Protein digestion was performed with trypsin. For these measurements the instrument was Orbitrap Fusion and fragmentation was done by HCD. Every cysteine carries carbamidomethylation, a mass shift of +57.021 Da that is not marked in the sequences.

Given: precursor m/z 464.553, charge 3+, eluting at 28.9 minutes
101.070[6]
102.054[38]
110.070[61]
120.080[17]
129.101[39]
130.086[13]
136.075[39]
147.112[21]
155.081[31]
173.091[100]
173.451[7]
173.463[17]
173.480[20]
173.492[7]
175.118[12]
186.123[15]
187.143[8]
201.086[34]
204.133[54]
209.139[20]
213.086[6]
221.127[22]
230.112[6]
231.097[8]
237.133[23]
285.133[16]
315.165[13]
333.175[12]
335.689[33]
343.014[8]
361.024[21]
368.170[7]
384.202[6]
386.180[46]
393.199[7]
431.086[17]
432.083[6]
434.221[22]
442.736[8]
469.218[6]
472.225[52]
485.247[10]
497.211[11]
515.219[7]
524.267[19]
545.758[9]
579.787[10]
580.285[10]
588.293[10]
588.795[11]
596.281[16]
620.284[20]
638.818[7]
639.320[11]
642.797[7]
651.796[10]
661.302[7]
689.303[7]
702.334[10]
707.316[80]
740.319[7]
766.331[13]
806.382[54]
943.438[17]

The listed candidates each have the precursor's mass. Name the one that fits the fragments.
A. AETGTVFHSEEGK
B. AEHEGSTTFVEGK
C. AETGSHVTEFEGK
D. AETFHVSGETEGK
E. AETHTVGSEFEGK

D fits best.

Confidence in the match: 0.99
Annotation: Imm-E at 102.05, Imm-H at 110.07, Imm-F at 120.08, y1-H2O at 129.10, y1-NH3 at 130.09, y1 at 147.11, a2 at 173.09, y2-H2O at 186.12, b2 at 201.09, y2 at 204.13, int. HV-CO at 209.14, int. ET-H2O at 213.09, int. ET at 231.10, int. HV at 237.13, int. FH at 285.13, y3-H2O at 315.17, y3 at 333.18, int. TFH-H2O at 368.17, int. FHV at 384.20, int. TFH at 386.18, y4 at 434.22, y9^2+ at 472.23, int. TFHV at 485.25, int. ETFH at 515.22, y10^2+ at 545.76, y11^2+ at 596.28, y6 at 620.28, y12-H2O^2+ at 651.80, y7-H2O at 689.30, y7 at 707.32, y8 at 806.38, y9 at 943.44